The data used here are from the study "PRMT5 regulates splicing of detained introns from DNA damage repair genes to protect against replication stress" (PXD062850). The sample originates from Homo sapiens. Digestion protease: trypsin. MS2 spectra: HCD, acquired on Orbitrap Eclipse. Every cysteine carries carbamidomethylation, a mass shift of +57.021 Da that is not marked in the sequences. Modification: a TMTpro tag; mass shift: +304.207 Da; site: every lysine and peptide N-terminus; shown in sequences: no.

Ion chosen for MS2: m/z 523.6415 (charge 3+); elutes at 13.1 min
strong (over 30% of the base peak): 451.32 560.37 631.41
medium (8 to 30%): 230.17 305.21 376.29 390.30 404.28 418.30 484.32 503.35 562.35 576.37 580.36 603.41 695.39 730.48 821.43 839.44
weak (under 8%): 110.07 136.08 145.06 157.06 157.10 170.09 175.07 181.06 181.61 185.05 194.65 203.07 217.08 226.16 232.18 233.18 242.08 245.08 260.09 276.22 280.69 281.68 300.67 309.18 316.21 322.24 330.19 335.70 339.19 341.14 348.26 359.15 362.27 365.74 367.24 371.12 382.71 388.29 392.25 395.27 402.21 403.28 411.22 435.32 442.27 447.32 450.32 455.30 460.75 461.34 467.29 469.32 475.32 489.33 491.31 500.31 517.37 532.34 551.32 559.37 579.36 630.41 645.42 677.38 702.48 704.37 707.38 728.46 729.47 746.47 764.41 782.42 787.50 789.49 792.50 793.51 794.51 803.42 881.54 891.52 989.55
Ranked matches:
1. VVGAVGSDEK (99%)
Calculated monoisotopic mass: 1567.9067 Da
Matched intensity: 67%
Bond coverage: 9 of 9
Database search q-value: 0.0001
Source protein: Prostaglandin reductase 1 (PTGR1, Q14914)
Residues: 169-178
Organism: Homo sapiens
Observed mass: 1567.903 Da
Assigned peaks: internal GS (145.06), internal VG (157.10), internal SD-CO (175.07), internal SD-H2O (185.05), internal SD (203.07), internal DE-CO (217.08), y1++ (226.16), internal GSD-H2O (242.08), internal DE (245.08), internal GSD (260.09), y2-H2O++ (281.68), intact tag (305.21), y3-H2O++ (339.19), internal VGSD (359.15), a1 (376.29), y4-H2O++ (382.71), b1 (404.28), y5-H2O++ (411.22), y1 (451.32), y6-H2O++ (460.75), b2 (503.35), b3 (560.37), y2-H2O (562.35), y2 (580.36), a4 (603.41), b4 (631.41), y3-H2O (677.38), y3 (695.39), a5 (702.48), b5 (730.48), y4-H2O (764.41), y4 (782.42), b6 (787.50), y5-H2O (821.43), y5 (839.44), b8 (989.55)